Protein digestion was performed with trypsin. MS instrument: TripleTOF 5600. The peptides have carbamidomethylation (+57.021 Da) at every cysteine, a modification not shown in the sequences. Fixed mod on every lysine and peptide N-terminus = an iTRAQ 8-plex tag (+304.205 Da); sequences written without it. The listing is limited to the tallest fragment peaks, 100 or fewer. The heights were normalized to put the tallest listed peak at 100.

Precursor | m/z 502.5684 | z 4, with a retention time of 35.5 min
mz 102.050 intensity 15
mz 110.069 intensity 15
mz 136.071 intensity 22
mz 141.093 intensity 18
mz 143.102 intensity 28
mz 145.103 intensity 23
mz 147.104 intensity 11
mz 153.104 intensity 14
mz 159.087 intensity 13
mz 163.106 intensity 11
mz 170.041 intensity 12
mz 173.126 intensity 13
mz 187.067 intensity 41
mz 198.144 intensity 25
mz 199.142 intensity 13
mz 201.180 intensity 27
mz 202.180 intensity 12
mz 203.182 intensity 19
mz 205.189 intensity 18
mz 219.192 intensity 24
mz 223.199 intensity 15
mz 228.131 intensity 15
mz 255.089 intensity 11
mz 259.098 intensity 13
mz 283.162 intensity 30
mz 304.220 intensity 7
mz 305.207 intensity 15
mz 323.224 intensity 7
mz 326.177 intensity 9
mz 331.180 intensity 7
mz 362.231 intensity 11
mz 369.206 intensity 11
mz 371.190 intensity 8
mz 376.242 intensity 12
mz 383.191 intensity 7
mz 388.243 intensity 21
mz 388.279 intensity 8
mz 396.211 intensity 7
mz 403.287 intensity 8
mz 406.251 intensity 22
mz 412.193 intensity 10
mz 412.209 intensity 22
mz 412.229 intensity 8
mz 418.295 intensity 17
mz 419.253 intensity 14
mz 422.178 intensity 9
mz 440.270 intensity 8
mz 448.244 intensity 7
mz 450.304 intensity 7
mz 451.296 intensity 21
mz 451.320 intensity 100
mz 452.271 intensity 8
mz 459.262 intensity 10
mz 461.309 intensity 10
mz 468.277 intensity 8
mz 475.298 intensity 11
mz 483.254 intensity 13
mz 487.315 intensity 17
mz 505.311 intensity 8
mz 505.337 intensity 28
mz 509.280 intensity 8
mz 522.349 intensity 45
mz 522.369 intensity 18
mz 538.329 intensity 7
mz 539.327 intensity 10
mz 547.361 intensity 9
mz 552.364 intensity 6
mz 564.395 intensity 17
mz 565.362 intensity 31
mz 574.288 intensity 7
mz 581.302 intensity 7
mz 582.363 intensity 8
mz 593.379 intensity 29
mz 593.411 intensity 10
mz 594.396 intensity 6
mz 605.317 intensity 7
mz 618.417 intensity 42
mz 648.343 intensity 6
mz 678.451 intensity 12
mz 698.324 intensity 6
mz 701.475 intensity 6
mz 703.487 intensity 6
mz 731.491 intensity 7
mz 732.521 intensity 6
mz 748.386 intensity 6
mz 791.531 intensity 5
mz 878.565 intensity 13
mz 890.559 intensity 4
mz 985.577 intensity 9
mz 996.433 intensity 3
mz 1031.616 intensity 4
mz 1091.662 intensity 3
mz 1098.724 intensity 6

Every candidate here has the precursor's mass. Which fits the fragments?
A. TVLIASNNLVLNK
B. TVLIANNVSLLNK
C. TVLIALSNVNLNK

B, sequence TVLIANNVSLLNK.

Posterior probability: 0.99
Interpreted peaks:
- y1, 451.320
- b3, 618.417
- y2, 565.362
- b2, 505.337
- b2-H2O, 487.315
- y5, 878.565
- y3, 678.451
- b4, 731.491
- y4, 791.531
- y7, 1091.662